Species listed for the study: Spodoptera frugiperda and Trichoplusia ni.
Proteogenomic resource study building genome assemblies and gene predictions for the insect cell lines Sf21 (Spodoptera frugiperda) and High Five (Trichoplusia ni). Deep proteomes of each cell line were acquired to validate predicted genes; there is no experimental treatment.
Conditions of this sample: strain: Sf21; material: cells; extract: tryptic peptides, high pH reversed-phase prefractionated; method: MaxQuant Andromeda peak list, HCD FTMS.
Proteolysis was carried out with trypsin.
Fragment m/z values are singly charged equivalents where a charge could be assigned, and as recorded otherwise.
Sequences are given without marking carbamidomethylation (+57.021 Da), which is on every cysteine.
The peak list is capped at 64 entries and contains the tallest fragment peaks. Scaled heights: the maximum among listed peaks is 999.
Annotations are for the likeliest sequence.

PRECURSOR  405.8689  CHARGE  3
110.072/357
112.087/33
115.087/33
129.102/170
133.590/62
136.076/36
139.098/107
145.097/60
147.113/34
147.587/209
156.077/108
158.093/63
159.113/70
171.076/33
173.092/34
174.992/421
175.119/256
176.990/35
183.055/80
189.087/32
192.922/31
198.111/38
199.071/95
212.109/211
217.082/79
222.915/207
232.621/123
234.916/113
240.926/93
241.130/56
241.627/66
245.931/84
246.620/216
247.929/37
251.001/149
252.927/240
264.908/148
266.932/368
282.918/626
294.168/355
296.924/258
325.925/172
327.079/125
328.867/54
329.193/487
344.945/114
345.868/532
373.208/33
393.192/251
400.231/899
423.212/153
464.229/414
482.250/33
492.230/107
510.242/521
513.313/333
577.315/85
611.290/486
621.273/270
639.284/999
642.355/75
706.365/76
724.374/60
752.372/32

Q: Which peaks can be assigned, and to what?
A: y1 175.119 | y3 393.192 | y4 464.229 | y4²⁺ 232.621 | y5 577.315 | b2 294.168 | b2²⁺ 147.587 | b3 423.212 | b3²⁺ 212.109 | b4 510.242 | b5 639.284 | b6 752.372 | y1-NH3 158.093 | y3-CH4SO 329.193 | y4-CH4SO 400.231 | y5-CH4SO 513.313 | y6-CH4SO 642.355 | b4-H2O 492.230 | b4-H2O²⁺ 246.620 | b5-H2O 621.273 | a4 482.250 | a5 611.290 | a6 724.374 | Imm-H 110.072 | Imm-R-NH3 112.087

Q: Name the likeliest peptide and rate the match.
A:
- RHESELAAM(+15.99)R (prob. 0.99)

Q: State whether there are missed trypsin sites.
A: Yes, 1: after R1.

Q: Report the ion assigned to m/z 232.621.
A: m/z: 232.621 | Ion: y4²⁺ | Description: the last 4 residues (AAMR), charge 2+